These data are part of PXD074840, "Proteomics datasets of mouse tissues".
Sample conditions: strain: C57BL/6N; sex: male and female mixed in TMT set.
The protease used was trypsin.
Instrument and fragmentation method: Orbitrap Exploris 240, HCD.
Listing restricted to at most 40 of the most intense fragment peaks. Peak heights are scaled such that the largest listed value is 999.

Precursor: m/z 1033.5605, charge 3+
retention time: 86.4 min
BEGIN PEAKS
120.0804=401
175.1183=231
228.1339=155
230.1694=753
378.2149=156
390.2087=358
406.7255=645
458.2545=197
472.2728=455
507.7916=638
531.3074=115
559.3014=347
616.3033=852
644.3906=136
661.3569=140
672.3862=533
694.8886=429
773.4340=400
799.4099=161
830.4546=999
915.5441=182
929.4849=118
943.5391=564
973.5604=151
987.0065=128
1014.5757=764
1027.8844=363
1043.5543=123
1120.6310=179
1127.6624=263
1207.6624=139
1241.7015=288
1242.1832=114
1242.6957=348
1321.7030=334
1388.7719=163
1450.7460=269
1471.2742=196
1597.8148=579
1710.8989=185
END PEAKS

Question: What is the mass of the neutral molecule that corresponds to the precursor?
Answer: That works out to 3097.660 Da: (m/z − 1.00728) × 3.

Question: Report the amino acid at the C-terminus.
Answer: R, that is, arginine.

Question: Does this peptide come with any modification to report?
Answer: Yes, it carries a TMT 6/10/11-plex tag on the N-terminus and a TMT 6/10/11-plex tag on K19.

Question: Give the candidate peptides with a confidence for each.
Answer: (tmt)-GGNTLTGLALNFIFENSFK(tmt)PEAGSR (confidence 0.99)

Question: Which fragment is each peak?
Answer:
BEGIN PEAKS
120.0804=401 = imm F
175.1183=231 = y_1
228.1339=155 = int. LN
230.1694=753 = intact tag
378.2149=156 = n/a
390.2087=358 = y_4
406.7255=645 = n/a
458.2545=197 = b_3
472.2728=455 = n/a
507.7916=638 = n/a
531.3074=115 = a_4
559.3014=347 = b_4
616.3033=852 = y_6
644.3906=136 = a_5
661.3569=140 = y_10 2+
672.3862=533 = b_5
694.8886=429 = n/a
773.4340=400 = b_6
799.4099=161 = y_12 2+
830.4546=999 = b_7
915.5441=182 = a_8
929.4849=118 = y_14 2+
943.5391=564 = b_8
973.5604=151 = y_7
987.0065=128 = n/a
1014.5757=764 = b_9
1027.8844=363 = parent-NH3 3+
1043.5543=123 = n/a
1120.6310=179 = y_8
1127.6624=263 = b_10
1207.6624=139 = y_9
1241.7015=288 = b_11
1242.1832=114 = b_19 2+
1242.6957=348 = b_11 isotope
1321.7030=334 = y_10
1388.7719=163 = b_12
1450.7460=269 = y_11
1471.2742=196 = n/a
1597.8148=579 = y_12
1710.8989=185 = y_13
END PEAKS

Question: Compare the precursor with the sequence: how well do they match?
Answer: That is an error of -0.2 ppm, since the calculated m/z is 1033.5607.

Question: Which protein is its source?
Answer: Collagen alpha-1(XIV) chain (Col14a1, Q80X19), residues 233 to 257.